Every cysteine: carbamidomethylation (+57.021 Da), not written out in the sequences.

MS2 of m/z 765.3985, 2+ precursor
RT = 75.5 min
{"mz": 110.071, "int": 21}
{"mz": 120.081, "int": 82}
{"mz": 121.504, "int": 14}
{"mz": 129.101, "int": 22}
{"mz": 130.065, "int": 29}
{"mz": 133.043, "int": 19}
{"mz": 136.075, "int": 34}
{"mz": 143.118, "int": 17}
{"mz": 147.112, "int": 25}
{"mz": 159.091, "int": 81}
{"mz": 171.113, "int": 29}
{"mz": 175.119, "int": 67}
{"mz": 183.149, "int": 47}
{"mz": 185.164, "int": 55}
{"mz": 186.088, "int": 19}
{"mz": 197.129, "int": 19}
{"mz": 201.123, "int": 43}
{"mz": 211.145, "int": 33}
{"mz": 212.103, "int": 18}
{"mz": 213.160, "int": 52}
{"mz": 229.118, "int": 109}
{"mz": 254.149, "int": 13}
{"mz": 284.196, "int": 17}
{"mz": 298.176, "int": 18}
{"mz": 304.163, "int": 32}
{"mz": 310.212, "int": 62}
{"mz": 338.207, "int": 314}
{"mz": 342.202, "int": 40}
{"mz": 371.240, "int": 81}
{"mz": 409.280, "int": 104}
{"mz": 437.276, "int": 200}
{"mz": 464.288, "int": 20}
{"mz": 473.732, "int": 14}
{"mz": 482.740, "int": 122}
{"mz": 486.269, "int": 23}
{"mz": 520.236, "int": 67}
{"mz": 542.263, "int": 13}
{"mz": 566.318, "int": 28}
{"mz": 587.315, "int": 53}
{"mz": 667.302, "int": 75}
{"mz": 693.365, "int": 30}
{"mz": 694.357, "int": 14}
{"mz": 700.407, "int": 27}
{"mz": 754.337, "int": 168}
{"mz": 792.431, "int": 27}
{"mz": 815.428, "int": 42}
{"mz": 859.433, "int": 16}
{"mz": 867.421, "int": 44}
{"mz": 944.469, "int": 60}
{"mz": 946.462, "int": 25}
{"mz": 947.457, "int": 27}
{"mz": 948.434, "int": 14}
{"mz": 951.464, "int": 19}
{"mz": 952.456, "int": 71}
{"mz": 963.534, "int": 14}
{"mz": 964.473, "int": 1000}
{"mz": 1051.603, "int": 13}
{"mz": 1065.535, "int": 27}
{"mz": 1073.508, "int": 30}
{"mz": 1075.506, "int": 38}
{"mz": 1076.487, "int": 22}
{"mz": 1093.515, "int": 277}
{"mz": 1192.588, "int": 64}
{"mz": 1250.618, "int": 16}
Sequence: (-17.03)-QIIVEPLSFSEER [very strong, 99%]
Modifications: cyclisation to pyroglutamate on the N-terminus | Elemental formula: C69H108N16O23 | Intensity explained: 77% | Bonds covered: 9 of 12 | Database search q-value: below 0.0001 | Observed mass: 1528.782 Da | Residues whose order the peaks leave open: Q1-I3, S10-E11
Peak annotations:
175.119 → y1
304.163 → y2
520.236 → y4
667.302 → y5
754.337 → y6
867.421 → y7
964.473 → y8
482.740 → y8++
1093.515 → y9
1192.588 → y10
338.207 → b3
437.276 → b4
566.318 → b5
946.462 → y8-H2O
473.732 → y8-H2O++
1075.506 → y9-H2O
1076.487 → y9-NH3
197.129 → a2
310.212 → a3
409.280 → a4
183.149 → int(PL-CO)
185.164 → int(IV-CO)
201.123 → int(LS)
211.145 → int(PL)
213.160 → int(IV)
229.118 → int(VE)
298.176 → int(PLS)
342.202 → int(IVE)
120.081 → immonium F
947.457 → y8-H2O 13C

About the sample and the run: Origin (species): Scophthalmus maximus. Conditions of this sample: material: liver lipid droplets; time: 48 hours post-injection; treatment: PBS injection (control). Proteins were proteolysed with trypsin. The fragmentation method was HCD, and the measurements were made on Q Exactive HF.